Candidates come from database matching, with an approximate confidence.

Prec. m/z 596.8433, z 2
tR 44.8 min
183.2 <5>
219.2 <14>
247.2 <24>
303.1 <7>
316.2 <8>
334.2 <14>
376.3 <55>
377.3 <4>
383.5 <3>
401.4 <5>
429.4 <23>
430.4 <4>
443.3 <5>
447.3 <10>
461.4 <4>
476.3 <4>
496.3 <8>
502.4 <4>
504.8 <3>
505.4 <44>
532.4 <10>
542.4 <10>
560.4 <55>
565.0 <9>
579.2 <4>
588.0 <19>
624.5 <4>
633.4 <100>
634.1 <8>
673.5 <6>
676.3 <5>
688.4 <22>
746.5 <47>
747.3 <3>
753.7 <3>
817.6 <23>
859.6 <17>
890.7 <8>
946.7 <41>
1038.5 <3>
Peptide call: M[+15.9949]VSLLQEK[+229.1629] 99%
Modifications: oxidation on M1 and a TMT 6/10/11-plex tag on K8; Elemental formula: C49[13C]4H94N11[15N]O16S; Theoretical neutral mass: 1191.6736 Da; Explained intensity: 84%; Bonds covered: 6 of 7; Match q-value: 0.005; Measured neutral mass: 1191.672 Da; Order not fixed by the main ion series: M1-V2
Peak annotations: 219.2 is a2+ | 247.2 is b2+ | 316.2 is b3-H2O+ | 334.2 is b3+ | 376.3 is y1+ | 377.3 is y1+ M+1 | 429.4 is b4-H2O+ | 447.3 is b4+ | 505.4 is y2+ | 532.4 is a5+ | 542.4 is b5-H2O+ | 560.4 is b5+ | 588.0 is precursor-H2O++ | 633.4 is y3+ | 688.4 is b6+ | 746.5 is y4+ | 747.3 is y4+ M+1 | 817.6 is b7+ | 859.6 is y5+ | 946.7 is y6+

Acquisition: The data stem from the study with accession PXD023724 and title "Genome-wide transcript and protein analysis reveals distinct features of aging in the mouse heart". The origin of the sample is Mus musculus. Sample conditions: strain: Diversity Outbred; material: heart; mixed in run: 10 mice of ages 6, 12 and 18 months, both sexes. Digestion protease: trypsin. MS instrument: Orbitrap Fusion | fragmentation: CID. Fragment tolerance: 0.5 m/z.